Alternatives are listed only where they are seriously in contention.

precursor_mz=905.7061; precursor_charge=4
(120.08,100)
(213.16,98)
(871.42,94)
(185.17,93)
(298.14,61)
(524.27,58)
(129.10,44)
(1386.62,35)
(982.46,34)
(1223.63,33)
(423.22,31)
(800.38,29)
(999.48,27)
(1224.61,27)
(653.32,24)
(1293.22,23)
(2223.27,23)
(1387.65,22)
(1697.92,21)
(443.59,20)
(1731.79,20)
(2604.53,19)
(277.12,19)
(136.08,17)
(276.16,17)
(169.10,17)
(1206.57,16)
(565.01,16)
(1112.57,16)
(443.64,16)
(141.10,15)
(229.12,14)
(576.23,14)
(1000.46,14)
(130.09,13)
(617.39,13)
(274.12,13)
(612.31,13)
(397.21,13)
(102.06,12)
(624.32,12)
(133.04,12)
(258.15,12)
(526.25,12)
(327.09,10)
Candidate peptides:
1) VLLYKDTFENPAEVESATLLNC(cam)LQAFETFEK 90%
PTMs: carbamidomethylation on C22; Theoretical neutral mass: 3618.7804 Da; Error: +4.1 ppm; Intensity explained: 77%; Bonds covered: 12 of 30; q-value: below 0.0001; Source protein: Oligopeptidase F (pepF, A0A0B7GXV6); Position in protein: 43-73; Neutral mass: 3618.795 Da
Assignments: immonium E (102.06), immonium F (120.08), y1-H2O (129.10), y1-NH3 (130.09), immonium C(cam) (133.04), immonium Y (136.08), internal PA-CO (141.10), internal PA (169.10), a2 (185.17), b2 (213.16), internal EV (229.12), y2-H2O (258.15), internal C(cam)L (274.12), y2 (276.16), internal FE (277.12), internal PAE (298.14), internal PAEV (397.21), y3 (423.22), y4 (524.27), b10++ (612.31), b5 (617.39), y5 (653.32), y6 (800.38), y7 (871.42), y8-NH3 (982.46), y8 (999.48), y9 (1112.57), b10 (1223.63), y11 (1386.62)

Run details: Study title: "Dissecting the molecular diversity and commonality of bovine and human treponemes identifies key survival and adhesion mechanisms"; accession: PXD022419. Sample details: material: cell pellet. Enzyme: trypsin. Recorded on Q Exactive.